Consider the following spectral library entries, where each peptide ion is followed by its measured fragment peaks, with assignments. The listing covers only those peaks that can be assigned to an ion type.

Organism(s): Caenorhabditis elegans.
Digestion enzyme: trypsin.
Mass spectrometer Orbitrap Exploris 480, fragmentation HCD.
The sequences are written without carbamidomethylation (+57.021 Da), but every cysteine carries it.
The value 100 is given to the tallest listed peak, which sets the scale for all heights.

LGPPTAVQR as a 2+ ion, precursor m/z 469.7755
127.086	13 = GP-CO internal
143.117	2 = a2
155.081	8 = GP internal
171.112	6 = b2
175.118	10 = y1
303.176	2 = y2
336.194	22 = y6^2
375.715	3 = y7-H2O^2
384.720	100 = y7^2
402.246	2 = y3
404.225	3 = y8-H2O^2
413.229	3 = y8^2
473.281	5 = y4
574.329	11 = y5
653.368	3 = y6-H2O
671.380	71 = y6
768.431	8 = y7
825.452	12 = y8
Probability correct: 0.99